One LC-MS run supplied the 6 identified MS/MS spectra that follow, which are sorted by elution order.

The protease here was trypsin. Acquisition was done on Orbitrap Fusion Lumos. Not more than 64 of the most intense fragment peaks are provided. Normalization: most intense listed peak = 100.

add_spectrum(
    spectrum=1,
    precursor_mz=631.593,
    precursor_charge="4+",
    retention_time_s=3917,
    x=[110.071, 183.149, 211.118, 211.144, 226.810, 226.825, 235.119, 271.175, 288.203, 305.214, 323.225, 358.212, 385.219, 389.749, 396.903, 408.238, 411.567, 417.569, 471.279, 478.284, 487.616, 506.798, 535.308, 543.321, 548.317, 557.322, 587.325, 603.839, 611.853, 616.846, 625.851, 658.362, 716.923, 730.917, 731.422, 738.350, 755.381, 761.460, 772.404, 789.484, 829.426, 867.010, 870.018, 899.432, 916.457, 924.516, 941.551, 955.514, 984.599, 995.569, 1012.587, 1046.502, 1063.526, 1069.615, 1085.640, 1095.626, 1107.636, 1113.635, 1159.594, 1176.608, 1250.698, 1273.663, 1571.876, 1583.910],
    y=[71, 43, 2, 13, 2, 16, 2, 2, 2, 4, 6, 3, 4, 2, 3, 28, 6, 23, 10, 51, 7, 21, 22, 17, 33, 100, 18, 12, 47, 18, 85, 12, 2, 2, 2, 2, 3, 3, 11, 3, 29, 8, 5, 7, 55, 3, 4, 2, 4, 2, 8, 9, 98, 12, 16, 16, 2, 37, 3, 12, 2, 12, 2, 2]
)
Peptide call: [+304.2071]-RVFAYATHPIFSGNAANNLR
Assignment confidence: 99%
Runners-up: none found
Molecular formula: C108[13C]7H176N32[15N]2O30
Monoisotopic mass: 2522.3467 Da
Peak identities:
288.203  y2
587.325  y5
658.362  y6
772.404  y7
829.426  y8
916.457  y9
1063.526  y10
1176.608  y11
1273.663  y12
389.749  b4²⁺
941.551  b5
471.279  b5²⁺
1012.587  b6
506.798  b6²⁺
1113.635  b7
557.322  b7²⁺
1250.698  b8
625.851  b8²⁺
417.569  b8³⁺
730.917  b10²⁺
487.616  b10³⁺
271.175  y2-NH3
385.219  y3-NH3
755.381  y7-NH3
899.432  y9-NH3
1046.502  y10-NH3
761.460  b4-NH3
924.516  b5-NH3
995.569  b6-NH3
1095.626  b7-H2O
548.317  b7-H2O²⁺
616.846  b8-H2O²⁺
984.599  a6
1085.640  a7
183.149  int(PI-CO)
211.144  int(PI)
235.119  int(HP)
358.212  int(PIF)
110.071  imm(H)
305.214  intact tag
731.422  b10²⁺ iso1

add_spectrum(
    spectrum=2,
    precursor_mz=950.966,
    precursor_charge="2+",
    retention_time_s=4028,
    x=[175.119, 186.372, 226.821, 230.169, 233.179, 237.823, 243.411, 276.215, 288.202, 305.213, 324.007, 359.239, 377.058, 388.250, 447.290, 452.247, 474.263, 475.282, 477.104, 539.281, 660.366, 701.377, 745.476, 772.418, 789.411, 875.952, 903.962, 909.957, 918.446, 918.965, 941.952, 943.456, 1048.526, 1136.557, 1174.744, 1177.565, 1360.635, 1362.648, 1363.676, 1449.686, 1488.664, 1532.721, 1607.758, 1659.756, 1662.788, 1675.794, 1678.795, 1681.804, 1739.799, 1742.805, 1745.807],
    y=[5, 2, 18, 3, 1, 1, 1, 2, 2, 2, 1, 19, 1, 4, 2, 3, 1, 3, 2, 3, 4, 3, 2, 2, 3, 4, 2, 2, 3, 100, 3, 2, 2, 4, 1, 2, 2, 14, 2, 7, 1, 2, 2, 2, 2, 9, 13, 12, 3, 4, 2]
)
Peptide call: [+304.2071]-M[+15.9949]SPEAFEESVDAIR
Assignment confidence: 99%
Runners-up: none found
Molecular formula: C75[13C]7H130N18[15N]2O29S
Monoisotopic mass: 1899.9209 Da
Peak identities:
175.119  y1
288.202  y2
359.239  y3
474.263  y4
660.366  y6
789.411  y7
918.446  y8
1136.557  y10
1362.648  y12
1449.686  y13
452.247  b1
539.281  b2
475.282  b2-CH4SO
701.377  b4-CH4SO
772.418  b5-CH4SO
1048.526  b7-CH4SO
1177.565  b8-CH4SO
918.965  p-CH4SO²⁺
941.952  p-H2O²⁺
305.213  intact tag

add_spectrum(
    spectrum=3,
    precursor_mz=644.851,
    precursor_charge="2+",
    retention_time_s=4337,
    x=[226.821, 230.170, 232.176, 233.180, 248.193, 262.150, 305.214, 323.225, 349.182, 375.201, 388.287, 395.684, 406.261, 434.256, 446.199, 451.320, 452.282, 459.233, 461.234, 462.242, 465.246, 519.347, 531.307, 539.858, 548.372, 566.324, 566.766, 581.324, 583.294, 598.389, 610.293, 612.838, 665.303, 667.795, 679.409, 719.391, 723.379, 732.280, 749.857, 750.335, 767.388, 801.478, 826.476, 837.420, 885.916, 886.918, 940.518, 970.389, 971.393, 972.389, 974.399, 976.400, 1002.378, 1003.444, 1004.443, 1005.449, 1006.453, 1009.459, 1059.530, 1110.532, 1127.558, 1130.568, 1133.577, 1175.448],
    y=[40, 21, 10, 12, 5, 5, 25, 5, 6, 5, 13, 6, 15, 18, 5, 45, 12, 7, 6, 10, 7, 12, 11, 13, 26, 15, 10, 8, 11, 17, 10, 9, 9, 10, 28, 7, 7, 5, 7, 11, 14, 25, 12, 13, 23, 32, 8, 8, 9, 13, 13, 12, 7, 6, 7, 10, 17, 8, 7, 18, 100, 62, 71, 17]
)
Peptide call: [+304.2071]-FNLFNSSR
Assignment confidence: 90%
Runners-up: none found
Molecular formula: C52[13C]7H90N14[15N]2O16
Monoisotopic mass: 1287.6896 Da
Peak identities:
262.150  y2
349.182  y3
610.293  y5
723.379  y6
837.420  y7
452.282  b1
566.324  b2
679.409  b3
826.476  b4
940.518  b5
446.199  y4-NH3
305.214  intact tag

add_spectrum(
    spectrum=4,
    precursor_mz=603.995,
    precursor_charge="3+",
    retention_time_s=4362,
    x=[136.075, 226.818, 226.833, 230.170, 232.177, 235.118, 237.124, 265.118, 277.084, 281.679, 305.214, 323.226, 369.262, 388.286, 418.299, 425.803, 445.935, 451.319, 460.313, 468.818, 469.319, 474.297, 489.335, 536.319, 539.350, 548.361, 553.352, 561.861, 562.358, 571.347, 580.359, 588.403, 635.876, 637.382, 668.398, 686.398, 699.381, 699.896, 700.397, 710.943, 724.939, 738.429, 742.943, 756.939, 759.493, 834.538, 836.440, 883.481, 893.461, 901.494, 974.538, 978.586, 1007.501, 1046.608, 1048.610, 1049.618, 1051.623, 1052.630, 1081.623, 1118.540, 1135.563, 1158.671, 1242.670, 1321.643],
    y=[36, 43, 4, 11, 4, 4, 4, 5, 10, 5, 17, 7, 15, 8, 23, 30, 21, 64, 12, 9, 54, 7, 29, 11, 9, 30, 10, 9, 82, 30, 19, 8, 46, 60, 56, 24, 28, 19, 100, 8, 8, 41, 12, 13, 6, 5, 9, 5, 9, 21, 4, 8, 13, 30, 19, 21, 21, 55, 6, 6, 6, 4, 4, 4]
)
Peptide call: [+304.2071]-LAWQNGHYFTLR
Assignment confidence: 90%
Runners-up: none found
Molecular formula: C79[13C]7H125N21[15N]2O20
Monoisotopic mass: 1808.9647 Da
Peak identities:
536.319  y4
699.381  y5
836.440  y6
893.461  y7
1007.501  y8
1135.563  y9
1321.643  y10
418.299  b1
489.335  b2
974.538  b6
1118.540  y9-NH3
136.075  imm(Y)
305.214  intact tag

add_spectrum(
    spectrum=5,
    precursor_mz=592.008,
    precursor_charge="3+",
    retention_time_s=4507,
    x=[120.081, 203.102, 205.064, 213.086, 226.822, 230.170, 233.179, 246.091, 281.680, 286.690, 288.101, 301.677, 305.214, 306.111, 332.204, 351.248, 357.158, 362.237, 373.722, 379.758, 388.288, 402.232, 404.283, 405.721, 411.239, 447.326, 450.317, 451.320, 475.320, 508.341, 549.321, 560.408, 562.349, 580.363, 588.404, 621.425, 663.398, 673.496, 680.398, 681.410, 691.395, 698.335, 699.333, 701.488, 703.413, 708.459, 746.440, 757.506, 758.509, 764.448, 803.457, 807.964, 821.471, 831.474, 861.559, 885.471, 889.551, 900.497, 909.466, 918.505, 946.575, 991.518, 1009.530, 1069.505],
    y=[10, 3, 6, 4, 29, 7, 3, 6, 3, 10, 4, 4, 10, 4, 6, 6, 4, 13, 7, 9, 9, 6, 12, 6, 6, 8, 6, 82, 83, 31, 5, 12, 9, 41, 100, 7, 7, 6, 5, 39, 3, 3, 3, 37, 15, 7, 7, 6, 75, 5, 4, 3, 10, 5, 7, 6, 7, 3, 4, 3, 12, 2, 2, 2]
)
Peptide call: [+304.2071]-GLLIGMGM[+15.9949]TEK[+304.2071]
Assignment confidence: 99%
Runners-up: none found
Molecular formula: C65[13C]14H138N14[15N]4O22S2
Monoisotopic mass: 1773.0026 Da
Peak identities:
451.320  y1
580.363  y2
681.410  y3
885.471  y5
362.237  b1
475.320  b2
588.404  b3
701.488  b4
758.509  b5
889.551  b6
946.575  b7
562.349  y2-H2O
281.680  y2-H2O²⁺
663.398  y3-H2O
332.204  y3-H2O²⁺
764.448  y4-CH4SO
405.721  y4-H2O²⁺
821.471  y5-CH4SO
1009.530  y7-CH4SO
447.326  a2
560.408  a3
673.496  a4
861.559  a6
205.064  int(GM[+15.9949])
246.091  int(GMG)
288.101  int(GM[+15.9949]T-H2O)
306.111  int(GM[+15.9949]T)
305.214  intact tag

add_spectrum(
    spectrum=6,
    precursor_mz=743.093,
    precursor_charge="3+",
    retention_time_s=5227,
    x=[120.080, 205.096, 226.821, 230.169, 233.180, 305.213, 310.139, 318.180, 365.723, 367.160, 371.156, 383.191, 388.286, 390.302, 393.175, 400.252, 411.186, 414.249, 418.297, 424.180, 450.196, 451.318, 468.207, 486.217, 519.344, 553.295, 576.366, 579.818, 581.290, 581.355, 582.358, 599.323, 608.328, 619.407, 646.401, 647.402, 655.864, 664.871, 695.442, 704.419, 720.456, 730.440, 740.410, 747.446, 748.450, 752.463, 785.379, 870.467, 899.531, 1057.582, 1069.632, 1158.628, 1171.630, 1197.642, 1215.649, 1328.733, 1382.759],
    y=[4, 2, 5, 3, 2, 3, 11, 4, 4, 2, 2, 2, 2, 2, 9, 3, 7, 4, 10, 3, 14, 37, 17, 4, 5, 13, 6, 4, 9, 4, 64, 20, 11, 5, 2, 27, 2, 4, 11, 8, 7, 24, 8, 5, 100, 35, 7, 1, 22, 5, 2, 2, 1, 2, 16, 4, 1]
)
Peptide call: [+304.2071]-LTGATPPDTGIFGIMK[+304.2071]
Assignment confidence: 99%
Runners-up: none found
Molecular formula: C89[13C]14H169N19[15N]4O28S
Monoisotopic mass: 2226.2579 Da
Peak identities:
451.318  y1
582.358  y2
695.442  y3
752.463  y4
899.531  y5
1069.632  y7
1382.759  y10
740.410  y11²⁺
418.297  b1
519.344  b2
576.366  b3
647.402  b4
748.450  b5
1057.582  b8
1158.628  b9
1215.649  b10
1328.733  b11
730.440  b5-H2O
1197.642  b10-H2O
390.302  a1
619.407  a4
720.456  a5
205.096  int(FG)
310.139  int(PPD)
318.180  int(GIF)
371.156  int(PDTG)
411.186  int(TPPD)
468.207  int(PPDTG)
581.290  int(PPDTGI)
120.080  imm(F)
305.213  intact tag